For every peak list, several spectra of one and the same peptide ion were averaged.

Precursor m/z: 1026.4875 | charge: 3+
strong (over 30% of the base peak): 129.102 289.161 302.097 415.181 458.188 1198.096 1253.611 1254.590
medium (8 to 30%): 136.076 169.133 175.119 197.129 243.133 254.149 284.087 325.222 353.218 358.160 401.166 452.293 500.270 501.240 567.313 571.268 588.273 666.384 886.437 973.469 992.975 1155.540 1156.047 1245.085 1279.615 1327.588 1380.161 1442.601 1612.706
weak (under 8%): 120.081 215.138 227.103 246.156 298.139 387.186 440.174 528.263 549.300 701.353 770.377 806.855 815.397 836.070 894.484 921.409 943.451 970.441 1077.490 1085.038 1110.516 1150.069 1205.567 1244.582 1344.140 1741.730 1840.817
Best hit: LED[+43.9898]GLPVGVVDVVEGLDGC[+57.0215]HSANISPDNR [99%]
Modified residues: carboxylation on D3 and carbamidomethylation on C19
Formula: C128H205N37O49S
Monoisotopic mass: 3076.4408 Da
Share of listed intensity explained: 45%
Protein: 6-phosphogluconolactonase (pgl, P52697)
Location: 111-139
Organism: Escherichia coli
Annotation: 1253.611 (y24^2), 289.161 (y2), 415.181 (internal EGLD), 588.273 (y5), 1156.047 (y22^2 isotope), 353.218 (internal PVGV), 501.240 (y4), 1327.588 (y12), 567.313 (internal PVGVVD), 1155.540 (y22^2), 243.133 (b2), 254.149 (internal PVG), 1245.085 (y24-17^2), 175.119 (y1), 973.469 (y9), 1612.706 (y15), 886.437 (y8), 1442.601 (y13), 1741.730 (y16), 1077.490 (y20^2), 1244.582 (y24-18^2), 701.353 (y6), 815.397 (y7), 970.441 (y18^2), 1110.516 (y10), 1840.817 (y17), 806.855 (y15^2), 215.138 (a2)

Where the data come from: The sample is from Escherichia coli. How were the ions fragmented? By HCD.